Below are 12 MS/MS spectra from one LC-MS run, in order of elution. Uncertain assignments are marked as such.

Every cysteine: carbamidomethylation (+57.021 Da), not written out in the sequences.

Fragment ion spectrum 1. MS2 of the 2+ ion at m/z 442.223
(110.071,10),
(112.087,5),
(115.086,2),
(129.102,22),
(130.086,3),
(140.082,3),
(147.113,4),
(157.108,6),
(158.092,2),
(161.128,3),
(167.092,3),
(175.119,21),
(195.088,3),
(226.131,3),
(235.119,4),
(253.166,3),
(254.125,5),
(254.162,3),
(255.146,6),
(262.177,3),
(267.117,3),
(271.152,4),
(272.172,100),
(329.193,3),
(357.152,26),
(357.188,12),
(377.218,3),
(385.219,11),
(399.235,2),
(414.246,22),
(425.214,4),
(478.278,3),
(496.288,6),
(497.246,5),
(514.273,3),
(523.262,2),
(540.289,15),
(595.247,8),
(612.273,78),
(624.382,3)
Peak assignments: [(175.12, "y1 +R"), (272.17, "y2 +P"), (271.15, "b2 +RN"), (497.25, "b4 +PE"), (612.27, "b5 +D"), (157.11, "y1-H2O"), (158.09, "y1-NH3"), (254.16, "y2-H2O"), (255.15, "y2-NH3"), (254.13, "b2-NH3"), (595.25, "b5-NH3"), (112.09, "immonium R-NH3")]
Putative peptide: RNPEDPR (likely, 75%) / another sequence or form (unlikely, 25%)
Precursor neutral mass: 882.431 Da

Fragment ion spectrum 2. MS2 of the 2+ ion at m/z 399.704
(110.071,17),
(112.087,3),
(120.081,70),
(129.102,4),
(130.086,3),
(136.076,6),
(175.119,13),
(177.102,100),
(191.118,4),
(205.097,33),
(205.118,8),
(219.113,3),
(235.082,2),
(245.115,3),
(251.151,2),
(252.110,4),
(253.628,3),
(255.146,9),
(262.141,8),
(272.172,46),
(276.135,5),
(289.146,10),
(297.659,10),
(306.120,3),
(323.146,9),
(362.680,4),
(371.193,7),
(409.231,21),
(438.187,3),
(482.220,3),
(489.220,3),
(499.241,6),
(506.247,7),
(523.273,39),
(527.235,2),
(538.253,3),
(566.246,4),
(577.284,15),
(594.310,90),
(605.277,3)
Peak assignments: none made
Putative peptide: not identified
Precursor neutral mass: 797.393 Da

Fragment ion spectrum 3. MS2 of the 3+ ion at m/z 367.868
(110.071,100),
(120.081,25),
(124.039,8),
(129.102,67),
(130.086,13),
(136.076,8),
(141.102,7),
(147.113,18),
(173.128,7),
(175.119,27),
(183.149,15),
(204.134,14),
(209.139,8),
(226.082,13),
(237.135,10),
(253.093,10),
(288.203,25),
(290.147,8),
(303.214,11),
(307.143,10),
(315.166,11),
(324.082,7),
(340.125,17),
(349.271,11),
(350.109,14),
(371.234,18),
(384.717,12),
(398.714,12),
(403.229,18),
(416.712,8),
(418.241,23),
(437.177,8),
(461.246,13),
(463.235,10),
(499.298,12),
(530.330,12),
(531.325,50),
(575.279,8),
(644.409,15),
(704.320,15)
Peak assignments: [(175.12, "y1 +R"), (288.20, "y2 +L"), (403.23, "y3 +D"), (575.28, "y5 +DG"), (704.32, "y6 +E"), (416.71, "y7^2 +K")]
Putative peptide: LGVKEDGDLR (probable, 90%)
Calculated mass: 1100.5826 Da | Share of listed intensity explained: 15% | Bond coverage: 6 of 9 | Precursor neutral mass: 1100.582 Da

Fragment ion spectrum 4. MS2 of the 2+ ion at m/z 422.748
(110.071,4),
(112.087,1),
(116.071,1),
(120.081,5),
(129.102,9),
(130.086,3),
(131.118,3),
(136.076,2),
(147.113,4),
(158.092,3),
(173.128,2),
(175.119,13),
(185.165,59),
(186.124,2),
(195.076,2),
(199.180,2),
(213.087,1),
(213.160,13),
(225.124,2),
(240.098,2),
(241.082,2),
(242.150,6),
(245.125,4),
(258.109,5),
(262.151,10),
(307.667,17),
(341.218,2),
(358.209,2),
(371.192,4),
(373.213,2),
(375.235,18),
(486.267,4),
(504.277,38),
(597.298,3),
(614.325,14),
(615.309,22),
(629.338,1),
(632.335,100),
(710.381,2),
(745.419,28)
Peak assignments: [(175.12, "y1 +R"), (262.15, "y2 +S"), (375.24, "y3 +L"), (504.28, "y4 +E"), (632.34, "y5 +Q"), (745.42, "y6 +L"), (373.21, "y6^2"), (213.16, "b2 +VL"), (341.22, "b3 +Q"), (158.09, "y1-NH3"), (245.13, "y2-NH3"), (358.21, "y3-NH3"), (486.27, "y4-H2O"), (614.33, "y5-H2O"), (615.31, "y5-NH3"), (307.67, "y5-H2O^2"), (185.17, "a2"), (240.10, "QE-H2O internal"), (242.15, "LQ internal"), (258.11, "QE internal"), (371.19, "LQE internal"), (112.09, "immonium R-NH3")]
Putative peptide: VLQELSR (probable, 95%)
Calculated mass: 843.4814 Da | Share of listed intensity explained: 88% | Bond coverage: 6 of 6 | Precursor neutral mass: 843.481 Da

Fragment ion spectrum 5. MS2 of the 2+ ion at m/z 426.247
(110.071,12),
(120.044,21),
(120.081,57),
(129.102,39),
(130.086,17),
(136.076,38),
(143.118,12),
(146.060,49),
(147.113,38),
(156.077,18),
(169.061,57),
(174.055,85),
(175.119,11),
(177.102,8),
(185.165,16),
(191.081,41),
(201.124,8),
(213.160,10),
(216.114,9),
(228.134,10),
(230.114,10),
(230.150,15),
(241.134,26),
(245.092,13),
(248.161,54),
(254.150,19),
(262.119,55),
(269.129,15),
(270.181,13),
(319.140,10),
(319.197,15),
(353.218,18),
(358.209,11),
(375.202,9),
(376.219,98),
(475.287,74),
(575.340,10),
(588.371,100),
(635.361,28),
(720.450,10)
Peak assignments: [(147.11, "y1 +K"), (575.34, "y5"), (129.10, "y1-H2O"), (130.09, "y1-NH3"), (136.08, "immonium Y")]
Putative peptide: YIIEVSK (unlikely, 35%) / another sequence or form (likely, 65%)
Precursor neutral mass: 850.479 Da

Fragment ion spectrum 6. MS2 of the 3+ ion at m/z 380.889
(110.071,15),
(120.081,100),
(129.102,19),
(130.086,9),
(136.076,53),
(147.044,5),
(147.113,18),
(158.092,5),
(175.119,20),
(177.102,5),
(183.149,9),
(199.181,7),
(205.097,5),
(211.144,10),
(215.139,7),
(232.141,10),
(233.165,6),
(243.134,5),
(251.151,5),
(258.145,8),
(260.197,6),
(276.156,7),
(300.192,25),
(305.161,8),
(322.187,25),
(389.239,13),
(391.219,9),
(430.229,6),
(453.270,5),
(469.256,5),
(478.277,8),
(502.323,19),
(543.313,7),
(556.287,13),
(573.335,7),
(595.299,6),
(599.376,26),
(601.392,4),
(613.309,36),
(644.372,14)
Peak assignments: [(175.12, "y1 +R"), (232.14, "y2 +G"), (573.34, "y5 +LLD"), (644.37, "y6 +A"), (391.22, "y7^2 +H"), (158.09, "y1-NH3"), (322.19, "IHA internal"), (469.26, "FIHA internal"), (110.07, "immonium H"), (120.08, "immonium F")]
Putative peptide: VFIHALLDGR (probable, 85%) / another sequence or form (unlikely, 15%)
Calculated mass: 1139.6451 Da | Share of listed intensity explained: 37% | Bond coverage: 5 of 9 | Precursor neutral mass: 1139.645 Da

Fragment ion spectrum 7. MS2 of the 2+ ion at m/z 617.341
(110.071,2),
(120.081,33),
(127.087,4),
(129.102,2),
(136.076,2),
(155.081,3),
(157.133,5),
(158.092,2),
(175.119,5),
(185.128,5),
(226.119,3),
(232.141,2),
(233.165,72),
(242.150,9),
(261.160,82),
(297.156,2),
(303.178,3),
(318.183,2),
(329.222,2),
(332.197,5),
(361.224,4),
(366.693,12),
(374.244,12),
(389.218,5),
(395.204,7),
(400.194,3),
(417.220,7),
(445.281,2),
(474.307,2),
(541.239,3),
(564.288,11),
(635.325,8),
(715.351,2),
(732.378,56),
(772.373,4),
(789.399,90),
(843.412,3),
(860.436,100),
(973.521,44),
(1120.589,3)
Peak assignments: none made
Putative peptide: no reliable match
Precursor neutral mass: 1232.667 Da
A peptide near this m/z would explain some peaks: KYNPDLFIAGPAFNAGR, charge 3, m/z 617.66; its peaks: y1 175.12, y2 232.14, y3 303.18, y4 417.22, y5 564.29, y6 635.33, y7 732.38, y8 789.40, y9 860.44, y10 973.52, y11 1120.59

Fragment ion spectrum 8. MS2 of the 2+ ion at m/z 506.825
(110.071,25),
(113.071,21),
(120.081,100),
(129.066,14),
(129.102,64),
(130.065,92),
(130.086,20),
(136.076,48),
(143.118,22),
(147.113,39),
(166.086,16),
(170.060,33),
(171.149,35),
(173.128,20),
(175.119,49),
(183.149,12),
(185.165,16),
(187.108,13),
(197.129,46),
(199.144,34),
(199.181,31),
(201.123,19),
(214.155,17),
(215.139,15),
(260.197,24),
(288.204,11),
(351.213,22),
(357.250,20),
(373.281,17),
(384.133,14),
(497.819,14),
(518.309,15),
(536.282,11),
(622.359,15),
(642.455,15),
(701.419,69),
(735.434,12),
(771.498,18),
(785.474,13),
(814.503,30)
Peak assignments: [(147.11, "y1 +K"), (260.20, "y2 +L"), (373.28, "y3 +L"), (642.46, "y6 +GLV"), (771.50, "y7 +E"), (129.10, "y1-H2O"), (130.09, "y1-NH3"), (622.36, "b6-H2O"), (735.43, "b7-H2O"), (214.16, "a2"), (497.82, "parent-H2O^2")]
Putative peptide: QIEGLVLLK (probable, 95%)
Calculated mass: 1011.6328 Da | Share of listed intensity explained: 23% | Bond coverage: 5 of 8 | Precursor neutral mass: 1011.635 Da

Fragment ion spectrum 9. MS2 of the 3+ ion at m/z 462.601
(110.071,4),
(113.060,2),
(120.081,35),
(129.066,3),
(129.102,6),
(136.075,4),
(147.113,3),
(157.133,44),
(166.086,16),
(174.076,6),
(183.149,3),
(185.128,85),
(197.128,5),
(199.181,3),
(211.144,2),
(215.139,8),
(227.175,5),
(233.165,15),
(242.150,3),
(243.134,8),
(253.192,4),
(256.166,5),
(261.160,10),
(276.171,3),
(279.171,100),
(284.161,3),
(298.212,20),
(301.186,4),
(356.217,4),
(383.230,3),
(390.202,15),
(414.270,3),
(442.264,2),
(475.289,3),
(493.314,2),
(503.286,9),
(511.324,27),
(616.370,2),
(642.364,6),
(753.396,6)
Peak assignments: none made
Putative peptide: no confident match
Precursor neutral mass: 1384.781 Da

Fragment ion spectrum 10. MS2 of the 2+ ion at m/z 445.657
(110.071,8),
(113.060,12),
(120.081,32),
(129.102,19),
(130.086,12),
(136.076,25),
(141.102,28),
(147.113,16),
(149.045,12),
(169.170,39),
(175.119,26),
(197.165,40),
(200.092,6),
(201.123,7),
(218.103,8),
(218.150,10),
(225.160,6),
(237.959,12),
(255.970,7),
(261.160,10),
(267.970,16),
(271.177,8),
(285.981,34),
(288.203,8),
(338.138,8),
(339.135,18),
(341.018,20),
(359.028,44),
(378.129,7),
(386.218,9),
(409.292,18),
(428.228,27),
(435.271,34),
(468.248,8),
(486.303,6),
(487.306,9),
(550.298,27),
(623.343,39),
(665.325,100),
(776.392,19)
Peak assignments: none made
Putative peptide: unassigned
Precursor neutral mass: 889.299 Da

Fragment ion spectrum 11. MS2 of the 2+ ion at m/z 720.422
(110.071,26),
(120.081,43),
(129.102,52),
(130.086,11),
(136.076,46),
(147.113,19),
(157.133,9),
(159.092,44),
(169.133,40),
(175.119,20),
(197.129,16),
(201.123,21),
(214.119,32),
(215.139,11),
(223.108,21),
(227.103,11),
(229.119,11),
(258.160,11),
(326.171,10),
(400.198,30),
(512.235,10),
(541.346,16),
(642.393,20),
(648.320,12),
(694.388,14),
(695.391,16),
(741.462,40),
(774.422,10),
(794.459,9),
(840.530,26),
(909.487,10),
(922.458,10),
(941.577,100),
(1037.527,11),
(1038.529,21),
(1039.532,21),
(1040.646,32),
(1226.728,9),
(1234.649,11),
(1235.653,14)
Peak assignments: [(175.12, "y1 +R"), (541.35, "y5"), (642.39, "y6 +T"), (741.46, "y7 +V"), (840.53, "y8 +V"), (941.58, "y9 +T"), (1040.65, "y10 +V"), (1226.73, "y11 +W"), (214.12, "b2 +VN"), (400.20, "b3 +W"), (169.13, "PV-CO internal"), (197.13, "PV internal"), (201.12, "VT internal"), (159.09, "immonium W")]
Putative peptide: VNWVTVVTPVGLR (confident, 99%)
Calculated mass: 1438.8296 Da | Share of listed intensity explained: 50% | Bond coverage: 8 of 12 | Precursor neutral mass: 1438.829 Da

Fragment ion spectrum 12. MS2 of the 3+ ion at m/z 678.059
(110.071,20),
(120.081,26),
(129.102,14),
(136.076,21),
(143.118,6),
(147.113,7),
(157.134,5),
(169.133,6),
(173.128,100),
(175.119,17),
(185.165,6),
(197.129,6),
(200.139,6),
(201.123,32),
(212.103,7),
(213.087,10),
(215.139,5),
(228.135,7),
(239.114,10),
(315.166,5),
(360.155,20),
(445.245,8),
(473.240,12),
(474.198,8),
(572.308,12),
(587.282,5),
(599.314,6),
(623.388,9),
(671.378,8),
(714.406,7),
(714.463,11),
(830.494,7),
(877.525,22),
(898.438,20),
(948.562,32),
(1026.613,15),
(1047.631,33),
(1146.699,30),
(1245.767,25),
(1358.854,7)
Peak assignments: none made
Putative peptide: unidentified
Precursor neutral mass: 2031.155 Da

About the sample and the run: Digestion protease: trypsin. The instrument in this experiment was Orbitrap Exploris 480; ions were fragmented by HCD.